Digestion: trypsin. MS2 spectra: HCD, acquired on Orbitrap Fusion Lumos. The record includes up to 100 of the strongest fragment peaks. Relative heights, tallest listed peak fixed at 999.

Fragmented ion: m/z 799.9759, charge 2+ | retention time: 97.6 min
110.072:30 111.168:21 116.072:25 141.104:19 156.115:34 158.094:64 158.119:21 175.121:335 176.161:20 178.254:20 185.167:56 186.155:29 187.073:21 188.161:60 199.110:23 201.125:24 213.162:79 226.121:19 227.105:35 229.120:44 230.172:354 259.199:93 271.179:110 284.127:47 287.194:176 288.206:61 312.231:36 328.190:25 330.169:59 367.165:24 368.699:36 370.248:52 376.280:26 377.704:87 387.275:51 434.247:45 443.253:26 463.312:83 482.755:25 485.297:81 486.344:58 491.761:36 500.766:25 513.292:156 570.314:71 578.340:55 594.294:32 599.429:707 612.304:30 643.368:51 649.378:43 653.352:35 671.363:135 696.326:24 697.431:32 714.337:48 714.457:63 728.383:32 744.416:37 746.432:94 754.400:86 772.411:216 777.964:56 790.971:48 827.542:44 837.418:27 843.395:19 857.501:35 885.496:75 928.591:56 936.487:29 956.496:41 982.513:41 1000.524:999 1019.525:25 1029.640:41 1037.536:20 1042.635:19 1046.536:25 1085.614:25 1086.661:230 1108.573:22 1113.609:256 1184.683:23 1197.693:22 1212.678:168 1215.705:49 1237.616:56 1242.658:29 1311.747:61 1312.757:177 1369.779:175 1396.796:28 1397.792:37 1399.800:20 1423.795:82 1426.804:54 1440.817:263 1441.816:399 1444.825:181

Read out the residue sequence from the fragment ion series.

The neutral mass is 1597.937 Da for the 2+ precursor at m/z 799.9759.

y ladder (C-terminus first), start = water + proton (19.018):
y1 175.121: +156.103 = R
y2 288.206: +113.085 = L/I
y3 387.275: +99.069 = V
y4 486.344: +99.069 = V
y5 599.429: +113.085 = L/I
y6 714.457: +115.028 = D
y7 827.542: +113.085 = L/I
y8 928.591: +101.049 = T
y9 1029.640: +101.049 = T
y10 1086.661: +57.021 = G
y11 1215.705: +129.044 = E
y12 1312.757: +97.052 = P
Difference between MH+ and the last y ion: 286.19 = G with the terminal +229.16

b ladder, read from the N-terminal end, beginning with a proton (1.007):
b1 287.194: +286.187 = G with the terminal +229.16
b3 513.292: +226.098 = possibly E + P
b4 570.314: +57.022 = G
b5 671.363: +101.049 = T
b6 772.411: +101.048 = T
b7 885.496: +113.085 = L/I
b8 1000.524: +115.028 = D
b9 1113.609: +113.085 = L/I
b10 1212.678: +99.069 = V
b11 1311.747: +99.069 = V
Beyond the last b ion, up to the whole peptide (MH+, less water): 269.19 = possibly L/I + R

matched_peptide = (+229.16)-GPEGTTIDIVVLR; calculated_mass = 1597.924 Da. These steps cannot tell L from I.

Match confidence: near certain
Assignments: 158.094 -> y1-NH3, 175.121 -> y1, 185.167 -> int IV-CO, 187.073 -> int EG, 199.110 -> int PE-CO, 201.125 -> int ID-CO, 213.162 -> int IV, 227.105 -> int PE, 229.120 -> int ID, 230.172 -> whole tag, 259.199 -> a1, 271.179 -> y2-NH3, 284.127 -> int PEG, 287.194 -> b1, 288.206 -> y2, 312.231 -> int IVV, 328.190 -> int DIV, 330.169 -> int TID, 370.248 -> y3-NH3, 387.275 -> y3, 443.253 -> int TIDI, 485.297 -> a3, 486.344 -> y4, 513.292 -> b3, 570.314 -> b4, 599.429 -> y5, 643.368 -> a5, 653.352 -> b5-H2O, 671.363 -> b5, 697.431 -> y6-NH3, 714.457 -> y6, 744.416 -> a6, 754.400 -> b6-H2O, 772.411 -> b6, 790.971 -> p-H2O 2+, 827.542 -> y7, 857.501 -> a7, 885.496 -> b7, 928.591 -> y8, 982.513 -> b8-H2O, 1000.524 -> b8, 1029.640 -> y9, 1085.614 -> a9, 1086.661 -> y10, 1113.609 -> b9, 1184.683 -> a10, 1197.693 -> y11-H2O, 1212.678 -> b10, 1215.705 -> y11, 1311.747 -> b11, 1312.757 -> y12